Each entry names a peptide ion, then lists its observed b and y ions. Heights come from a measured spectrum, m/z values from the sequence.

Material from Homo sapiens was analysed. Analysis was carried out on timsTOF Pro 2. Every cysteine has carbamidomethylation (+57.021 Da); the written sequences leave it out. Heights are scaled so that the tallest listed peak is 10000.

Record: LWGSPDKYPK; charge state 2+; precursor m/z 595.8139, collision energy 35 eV
244.17 = 1753 (y2)
300.17 = 5884 (b2)
357.19 = 3198 (b3)
407.23 = 1061 (y3)
444.22 = 2009 (b4)
535.32 = 10000 (y4)
650.35 = 2202 (y5)
656.30 = 1929 (b6)
747.40 = 4983 (y6)
784.40 = 1897 (b7)
834.44 = 1527 (y7)
891.46 = 7236 (y8)
1077.54 = 1431 (y9)

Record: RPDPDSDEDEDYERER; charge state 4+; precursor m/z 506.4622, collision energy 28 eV
291.14 = 2898 (b5^2+)
304.16 = 3721 (y2)
369.19 = 3865 (b3)
376.69 = 5171 (y5^2+)
434.20 = 4275 (y6^2+)
460.26 = 4033 (y3)
466.24 = 3479 (b4)
498.72 = 5220 (y7^2+)
556.24 = 6689 (y8^2+)
581.27 = 3525 (b5)
589.31 = 2150 (y4)
620.76 = 8066 (y9^2+)
668.30 = 2391 (b6)
678.27 = 2174 (y10^2+)
721.79 = 10000 (y11^2+)
752.37 = 2391 (y5)
779.30 = 2078 (y12^2+)
783.33 = 3115 (b7)

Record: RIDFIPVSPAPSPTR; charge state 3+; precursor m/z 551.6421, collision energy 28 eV
373.22 = 6631 (y3)
460.25 = 8188 (y4)
504.78 = 9224 (y10^2+)
532.29 = 4353 (b4)
557.30 = 8032 (y5)
628.34 = 5957 (y6)
645.37 = 10000 (b5)
725.39 = 4561 (y7)
841.49 = 1917 (b7)
911.49 = 4819 (y9)
928.53 = 2849 (b8)
1008.55 = 3057 (y10)

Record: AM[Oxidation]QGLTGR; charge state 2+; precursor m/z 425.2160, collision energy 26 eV
219.08 = 1736 (b2)
333.19 = 3264 (y3)
347.14 = 2107 (b3)
404.16 = 2086 (b4)
446.27 = 1715 (y4)
503.29 = 9648 (y5)
631.35 = 10000 (y6)
778.39 = 2417 (y7)

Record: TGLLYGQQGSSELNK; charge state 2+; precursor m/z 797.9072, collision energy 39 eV
261.16 = 5762 (y2)
272.16 = 10000 (b3)
385.24 = 7456 (b4)
548.31 = 8477 (b5)
590.31 = 5537 (y5)
677.35 = 5649 (y6)
733.39 = 7119 (b7)
734.37 = 3447 (y7)
861.45 = 4858 (b8)
862.43 = 8135 (y8)
1047.51 = 6665 (y10)
1210.57 = 5479 (y11)
1448.70 = 5762 (b14)

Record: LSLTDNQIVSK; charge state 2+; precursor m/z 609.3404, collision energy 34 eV
201.12 = 5259 (b2)
333.21 = 5137 (y3)
446.30 = 5654 (y4)
530.28 = 5889 (b5)
574.36 = 4072 (y5)
688.40 = 8301 (y6)
772.38 = 9170 (b7)
803.43 = 5454 (y7)
885.47 = 1067 (b8)
904.47 = 9092 (y8)
1017.56 = 5732 (y9)
1104.59 = 10000 (y10)

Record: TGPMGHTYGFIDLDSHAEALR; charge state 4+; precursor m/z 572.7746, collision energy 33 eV
288.20 = 4819 (y2)
348.69 = 3958 (y6^2+)
359.24 = 2949 (y3)
392.21 = 4675 (y7^2+)
423.18 = 3311 (b8^2+)
449.72 = 1511 (y8^2+)
451.69 = 10000 (b9^2+)
488.28 = 5684 (y4)
506.26 = 8994 (y9^2+)
559.32 = 4136 (y5)
563.78 = 9927 (y10^2+)
620.32 = 1079 (y11^2+)
639.28 = 3057 (b12^2+)
682.30 = 3311 (b7)
693.85 = 6401 (y12^2+)
696.38 = 3167 (y6)
722.36 = 4424 (y13^2+)
783.41 = 6367 (y7)
898.44 = 9028 (y8)
902.38 = 2627 (b9)
1011.52 = 3201 (y9)
1049.45 = 5000 (b10)
1126.55 = 2878 (y10)
1239.63 = 1691 (y11)

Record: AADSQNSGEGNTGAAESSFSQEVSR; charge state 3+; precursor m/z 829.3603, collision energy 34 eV
490.26 = 4585 (y4)
513.75 = 10000 (y9^2+)
578.27 = 5571 (y10^2+)
587.24 = 6641 (b6)
613.79 = 7153 (y11^2+)
618.32 = 5298 (y5)
674.27 = 4507 (b7)
705.35 = 6919 (y6)
731.30 = 3992 (b8)
813.87 = 9722 (y16^2+)
852.42 = 3794 (y7)
860.34 = 2925 (b9)
878.39 = 5176 (y17^2+)
939.45 = 3281 (y8)
950.42 = 3320 (y19^2+)
1026.49 = 2292 (y9)
1031.40 = 3557 (b11)
1114.99 = 4663 (y22^2+)
1132.45 = 1937 (b12)
1155.53 = 4507 (y10)
1226.56 = 3875 (y11)
1260.51 = 3596 (b14)
1331.55 = 3992 (b15)
1354.62 = 1937 (y13)

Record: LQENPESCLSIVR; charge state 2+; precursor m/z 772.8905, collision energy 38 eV
242.15 = 10000 (b2)
274.19 = 6206 (y2)
371.19 = 4268 (b3)
387.27 = 4941 (y3)
474.30 = 5415 (y4)
485.24 = 6880 (b4)
587.39 = 6880 (y5)
711.33 = 4663 (b6)
798.36 = 3440 (b7)
834.45 = 3123 (y7)
958.39 = 3201 (b8)
963.49 = 4744 (y8)
1060.55 = 2529 (y9)
1174.59 = 2056 (y10)
1303.63 = 1107 (y11)

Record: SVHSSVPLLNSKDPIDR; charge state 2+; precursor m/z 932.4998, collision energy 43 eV
324.17 = 6177 (b3)
411.20 = 2074 (b4)
498.23 = 4885 (b5)
500.28 = 6270 (y4)
597.30 = 10000 (b6)
615.31 = 5391 (y5)
694.35 = 5298 (b7)
743.40 = 4331 (y6)
830.44 = 6270 (y7)
944.48 = 3318 (y8)
1034.56 = 3457 (b10)
1121.59 = 3457 (b11)
1249.69 = 4609 (b12)
1267.70 = 6406 (y11)
1366.77 = 3271 (y12)
1453.80 = 4746 (y13)

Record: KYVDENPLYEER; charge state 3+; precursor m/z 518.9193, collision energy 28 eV
298.64 = 2830 (y4^2+)
304.16 = 3208 (y2)
403.71 = 2264 (y6^2+)
423.70 = 3333 (b7^2+)
433.20 = 2343 (y3)
506.26 = 1714 (b4)
596.27 = 10000 (y4)
635.30 = 1776 (b5)
709.35 = 2390 (y5)
749.35 = 4529 (b6)
806.40 = 2217 (y6)
846.40 = 2673 (b7)
959.48 = 2233 (b8)